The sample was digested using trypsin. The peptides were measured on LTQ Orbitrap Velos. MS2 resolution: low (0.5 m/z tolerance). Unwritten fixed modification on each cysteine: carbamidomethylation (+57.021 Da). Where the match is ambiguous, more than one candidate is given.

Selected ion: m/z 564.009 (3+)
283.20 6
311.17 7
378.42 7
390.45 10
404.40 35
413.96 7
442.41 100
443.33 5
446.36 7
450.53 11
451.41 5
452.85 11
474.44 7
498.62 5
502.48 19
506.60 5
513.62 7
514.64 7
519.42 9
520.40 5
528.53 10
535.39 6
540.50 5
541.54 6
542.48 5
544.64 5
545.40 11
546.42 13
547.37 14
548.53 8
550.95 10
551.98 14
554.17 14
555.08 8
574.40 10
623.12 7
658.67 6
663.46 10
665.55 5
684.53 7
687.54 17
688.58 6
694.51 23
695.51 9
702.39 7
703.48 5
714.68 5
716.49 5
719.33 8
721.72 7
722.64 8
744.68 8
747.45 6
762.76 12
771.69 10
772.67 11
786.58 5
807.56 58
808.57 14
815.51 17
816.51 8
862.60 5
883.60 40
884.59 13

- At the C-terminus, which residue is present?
  K = lysine.

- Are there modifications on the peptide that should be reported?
  No modification to report.

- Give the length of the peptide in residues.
  A total of 15 residues.

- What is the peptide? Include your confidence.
  VIRPDILPVIQADLK (prob. 0.99)

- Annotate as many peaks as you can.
  404.40,b7++
442.41,y8++
446.36,y4
452.85,b8++
502.48,b9++
546.42,y10-H2O++
574.40,y5
623.12,b11++
658.67,b12++
687.54,y6
688.58,y6 M+1
694.51,b6
695.51,b6 M+1
772.67,b14++
786.58,y7
807.56,b7
808.57,b7 M+1
883.60,y8
884.59,y8 M+1